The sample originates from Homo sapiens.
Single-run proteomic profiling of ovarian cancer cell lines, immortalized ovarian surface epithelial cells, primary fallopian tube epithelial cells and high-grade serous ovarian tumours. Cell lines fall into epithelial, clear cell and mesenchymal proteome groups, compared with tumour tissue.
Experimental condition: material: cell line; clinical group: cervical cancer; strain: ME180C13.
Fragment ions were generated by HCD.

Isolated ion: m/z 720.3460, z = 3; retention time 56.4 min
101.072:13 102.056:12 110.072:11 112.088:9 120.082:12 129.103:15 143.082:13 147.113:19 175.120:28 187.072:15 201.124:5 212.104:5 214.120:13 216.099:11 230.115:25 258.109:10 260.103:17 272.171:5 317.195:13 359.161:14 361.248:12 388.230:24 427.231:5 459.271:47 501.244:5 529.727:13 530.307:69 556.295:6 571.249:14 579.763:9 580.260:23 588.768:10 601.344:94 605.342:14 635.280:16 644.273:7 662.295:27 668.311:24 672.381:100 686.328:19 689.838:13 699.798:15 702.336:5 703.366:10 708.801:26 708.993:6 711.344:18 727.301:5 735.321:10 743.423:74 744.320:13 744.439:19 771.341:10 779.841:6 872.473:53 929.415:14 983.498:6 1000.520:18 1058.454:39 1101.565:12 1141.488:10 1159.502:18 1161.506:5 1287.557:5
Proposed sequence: SQREGQGEGETQEAAAAAAAAR (prob. 99%)
PTMs: none
Cleavages seen: 15 of 21
Measured neutral mass: 2158.016 Da
Order taken from the database: S1-Q2, R3-E4, G5-Q6, G7-G9
Annotation: 101.072 [Q immonium], 102.056 [E immonium], 112.088 [R-NH3 immonium], 143.082 [int(AA)], 175.120 [y1], 187.072 [int(EG)], 212.104 [int(TQ-H2O)], 214.120 [int(AAA)], 216.099 [b2], 230.115 [int(TQ)], 258.109 [int(QE)], 317.195 [y3], 388.230 [y4], 459.271 [y5], 501.244 [b4], 529.727 [b10++], 530.307 [y6], 571.249 [b11-H2O++], 580.260 [b11++], 601.344 [y7], 635.280 [b12-H2O++], 644.273 [b12++], 668.311 [b6-H2O], 672.381 [y8], 686.328 [b6], 699.798 [b13-H2O++], 708.801 [b13++], 735.321 [b14-H2O++], 743.423 [y9], 744.320 [b14++], 771.341 [b15-NH3++], 779.841 [b15++], 872.473 [y10], 929.415 [b9], 983.498 [y11-NH3], 1000.520 [y11], 1058.454 [b10], 1101.565 [y12], 1141.488 [b11-H2O], 1159.502 [b11], 1287.557 [b12]